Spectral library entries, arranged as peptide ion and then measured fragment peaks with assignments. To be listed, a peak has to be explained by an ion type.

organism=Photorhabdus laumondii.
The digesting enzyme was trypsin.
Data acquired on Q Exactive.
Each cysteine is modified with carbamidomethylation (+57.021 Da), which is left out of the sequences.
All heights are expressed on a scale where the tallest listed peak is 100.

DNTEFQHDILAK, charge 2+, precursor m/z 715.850
m/z 129.103 | i 55 | id y1-H2O+,
m/z 130.087 | i 43 | id y1-NH3+,
m/z 147.113 | i 80 | id y1+,
m/z 200.140 | i 16 | id y2-H2O+,
m/z 202.082 | i 14 | id a2+,
m/z 212.067 | i 13 | id b2-H2O+,
m/z 213.051 | i 11 | id b2-NH3+,
m/z 218.150 | i 100 | id y2+,
m/z 230.077 | i 80 | id b2+,
m/z 231.098 | i 13 | id internal TE,
m/z 303.131 | i 9 | id a3+,
m/z 313.115 | i 35 | id b3-H2O+,
m/z 331.126 | i 36 | id b3+,
m/z 331.234 | i 47 | id y3+,
m/z 442.157 | i 32 | id b4-H2O+,
m/z 443.142 | i 13 | id b4-NH3+,
m/z 444.320 | i 26 | id y4+,
m/z 460.168 | i 15 | id b4+,
m/z 479.262 | i 9 | id internal HDIL,
m/z 486.271 | i 16 | id y8++,
m/z 528.223 | i 11 | id internal FQHD,
m/z 541.791 | i 9 | id y9-H2O++,
m/z 559.345 | i 24 | id y5+,
m/z 592.310 | i 13 | id y10-H2O++,
m/z 601.316 | i 35 | id y10++,
m/z 658.338 | i 12 | id y11++,
m/z 696.404 | i 56 | id y6+,
m/z 706.846 | i 17 | id parent-H2O++,
m/z 707.341 | i 37 | id parent-NH3++,
m/z 807.439 | i 17 | id y7-NH3+,
m/z 824.463 | i 32 | id y7+,
m/z 825.453 | i 17 | id y7+ iso1,
m/z 872.357 | i 15 | id b7+,
m/z 970.360 | i 9 | id b8-NH3+,
m/z 971.532 | i 71 | id y8+,
m/z 987.383 | i 41 | id b8+,
m/z 1072.469 | i 9 | id a9+,
m/z 1100.471 | i 32 | id b9+,
m/z 1201.621 | i 16 | id y10+,
m/z 1213.551 | i 29 | id b10+,
m/z 1284.589 | i 18 | id b11+
P(correct): 99%

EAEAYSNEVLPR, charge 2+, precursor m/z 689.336
m/z 102.055 | i 25 | id a1+,
m/z 136.076 | i 19 | id imm(Y),
m/z 173.092 | i 31 | id a2+,
m/z 175.119 | i 12 | id y1+,
m/z 183.077 | i 34 | id b2-H2O+,
m/z 201.087 | i 57 | id b2+,
m/z 207.112 | i 5 | id internal AY-CO,
m/z 235.107 | i 3 | id internal AY,
m/z 251.102 | i 3 | id internal YS,
m/z 255.146 | i 7 | id y2-NH3+,
m/z 272.128 | i 6 | id internal AEA,
m/z 272.172 | i 61 | id y2+,
m/z 312.119 | i 46 | id b3-H2O+,
m/z 330.130 | i 25 | id b3+,
m/z 331.127 | i 5 | id internal SNE,
m/z 364.152 | i 4 | id internal EAY,
m/z 365.146 | i 7 | id internal YSN,
m/z 383.156 | i 29 | id b4-H2O+,
m/z 385.256 | i 30 | id y3+,
m/z 401.167 | i 8 | id b4+,
m/z 484.324 | i 20 | id y4+,
m/z 546.221 | i 5 | id b5-H2O+,
m/z 613.368 | i 12 | id y5+,
m/z 727.410 | i 28 | id y6+,
m/z 797.419 | i 5 | id y7-NH3+,
m/z 814.442 | i 100 | id y7+,
m/z 876.337 | i 5 | id b8-H2O+,
m/z 960.477 | i 4 | id y8-NH3+,
m/z 977.506 | i 73 | id y8+,
m/z 1048.543 | i 46 | id y9+,
m/z 1159.577 | i 4 | id y10-H2O+,
m/z 1177.585 | i 16 | id y10+
P(correct): 99%

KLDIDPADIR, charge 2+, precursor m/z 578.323
m/z 84.082 | i 71 | id imm(K-NH3),
m/z 86.097 | i 21 | id imm(L/I),
m/z 101.108 | i 10 | id a1+,
m/z 175.119 | i 16 | id y1+,
m/z 201.124 | i 4 | id internal LD-CO,
m/z 214.191 | i 2 | id a2+,
m/z 224.176 | i 4 | id b2-H2O+,
m/z 225.160 | i 3 | id b2-NH3+,
m/z 229.119 | i 3 | id internal LD,
m/z 242.187 | i 7 | id b2+,
m/z 271.176 | i 2 | id y2-NH3+,
m/z 284.124 | i 5 | id internal DPA,
m/z 288.203 | i 100 | id y2+,
m/z 339.204 | i 4 | id b3-H2O+,
m/z 340.186 | i 4 | id b3-NH3+,
m/z 357.214 | i 12 | id b3+,
m/z 442.304 | i 5 | id a4+,
m/z 470.299 | i 5 | id b4+,
m/z 554.298 | i 2 | id y5-NH3+,
m/z 557.335 | i 2 | id a5+,
m/z 568.300 | i 3 | id b5-NH3+,
m/z 569.812 | i 5 | id parent-NH3++,
m/z 571.321 | i 69 | id y5+,
m/z 585.325 | i 17 | id b5+,
m/z 686.348 | i 13 | id y6+,
m/z 799.432 | i 11 | id y7+,
m/z 868.442 | i 20 | id b8+,
m/z 914.459 | i 31 | id y8+,
m/z 1027.543 | i 19 | id y9+
P(correct): 99%

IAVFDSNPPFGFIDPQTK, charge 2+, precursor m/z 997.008
m/z 157.134 | i 6 | id a2+,
m/z 171.113 | i 4 | id internal AV,
m/z 185.129 | i 30 | id b2+,
m/z 219.149 | i 3 | id internal VF-CO,
m/z 226.119 | i 7 | id internal PQ,
m/z 247.145 | i 4 | id internal VF,
m/z 248.161 | i 7 | id y2+,
m/z 263.103 | i 6 | id internal FD,
m/z 284.197 | i 22 | id b3+,
m/z 317.110 | i 3 | id internal DSN,
m/z 318.181 | i 3 | id internal AVF,
m/z 327.167 | i 3 | id internal PQT,
m/z 342.182 | i 3 | id internal PPF,
m/z 350.135 | i 3 | id internal FDS,
m/z 362.171 | i 8 | id internal VFD,
m/z 433.208 | i 6 | id internal AVFD,
m/z 455.262 | i 4 | id y4-H2O+,
m/z 464.178 | i 6 | id internal FDSN,
m/z 473.272 | i 65 | id y4+,
m/z 546.287 | i 8 | id b5+,
m/z 588.300 | i 15 | id y5+,
m/z 615.316 | i 4 | id b6-H2O+,
m/z 623.828 | i 28 | id y11++,
m/z 633.325 | i 3 | id b6+,
m/z 659.358 | i 7 | id internal PPFGFI,
m/z 677.329 | i 4 | id internal PFGFID,
m/z 701.382 | i 7 | id y6+,
m/z 729.358 | i 4 | id b7-H2O+,
m/z 730.346 | i 5 | id b7-NH3+,
m/z 747.366 | i 7 | id b7+,
m/z 848.452 | i 4 | id y7+,
m/z 905.473 | i 12 | id y8+,
m/z 1052.542 | i 4 | id y9+,
m/z 1149.595 | i 24 | id y10+,
m/z 1228.638 | i 4 | id y11-H2O+,
m/z 1246.649 | i 100 | id y11+,
m/z 1360.691 | i 8 | id y12+,
m/z 1447.723 | i 9 | id y13+,
m/z 1562.753 | i 8 | id y14+,
m/z 1709.818 | i 4 | id y15+
P(correct): 99%

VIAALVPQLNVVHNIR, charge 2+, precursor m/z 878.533
m/z 175.119 | i 6 | id y1+,
m/z 185.129 | i 3 | id internal IA,
m/z 185.165 | i 7 | id a2+,
m/z 213.160 | i 9 | id b2+,
m/z 226.119 | i 5 | id internal PQ,
m/z 256.166 | i 12 | id internal IAA,
m/z 284.197 | i 16 | id b3+,
m/z 327.239 | i 7 | id a4+,
m/z 355.234 | i 44 | id b4+,
m/z 369.249 | i 7 | id internal IAAL,
m/z 440.323 | i 8 | id a5+,
m/z 468.318 | i 27 | id b5+,
m/z 539.303 | i 5 | id y4+,
m/z 567.387 | i 6 | id b6+,
m/z 595.345 | i 19 | id y10++,
m/z 638.373 | i 3 | id y5+,
m/z 644.879 | i 4 | id y11++,
m/z 851.486 | i 5 | id y7+,
m/z 964.571 | i 3 | id y8+,
m/z 1172.663 | i 7 | id y10-NH3+,
m/z 1189.681 | i 100 | id y10+,
m/z 1288.750 | i 12 | id y11+,
m/z 1401.836 | i 4 | id y12+
P(correct): 99%

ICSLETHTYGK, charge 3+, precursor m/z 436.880
m/z 102.055 | i 39 | id imm(E),
m/z 110.072 | i 24 | id imm(H),
m/z 129.102 | i 56 | id y1-H2O+,
m/z 130.087 | i 25 | id y1-NH3+,
m/z 133.043 | i 48 | id imm(C(cam)),
m/z 136.076 | i 20 | id imm(Y),
m/z 147.113 | i 33 | id y1+,
m/z 173.129 | i 100 | id internal SL-CO,
m/z 183.113 | i 5 | id internal SL-H2O,
m/z 201.123 | i 36 | id internal SL,
m/z 204.134 | i 39 | id y2+,
m/z 220.076 | i 34 | id internal CS-CO,
m/z 230.058 | i 10 | id internal CS-H2O,
m/z 239.114 | i 7 | id internal TH,
m/z 243.134 | i 6 | id internal LE,
m/z 246.127 | i 12 | id a2+,
m/z 248.071 | i 34 | id internal CS,
m/z 274.122 | i 18 | id b2+,
m/z 330.164 | i 5 | id internal SLE,
m/z 343.143 | i 20 | id b3-H2O+,
m/z 361.154 | i 12 | id b3+,
m/z 367.198 | i 24 | id y3+,
m/z 368.157 | i 5 | id internal ETH,
m/z 409.196 | i 13 | id y7-H2O++,
m/z 418.204 | i 5 | id y7++,
m/z 468.248 | i 35 | id y4+,
m/z 474.744 | i 17 | id y8++,
m/z 518.260 | i 31 | id y9++,
m/z 587.292 | i 6 | id y5-H2O+,
m/z 589.268 | i 15 | id y10-H2O++,
m/z 589.768 | i 19 | id y10-H2O++ iso1,
m/z 598.274 | i 42 | id y10++,
m/z 605.305 | i 25 | id y5+,
m/z 688.340 | i 5 | id y6-H2O+,
m/z 706.353 | i 42 | id y6+,
m/z 817.382 | i 21 | id y7-H2O+,
m/z 835.396 | i 62 | id y7+,
m/z 930.465 | i 5 | id y8-H2O+,
m/z 948.481 | i 28 | id y8+,
m/z 1035.507 | i 13 | id y9+
P(correct): 99%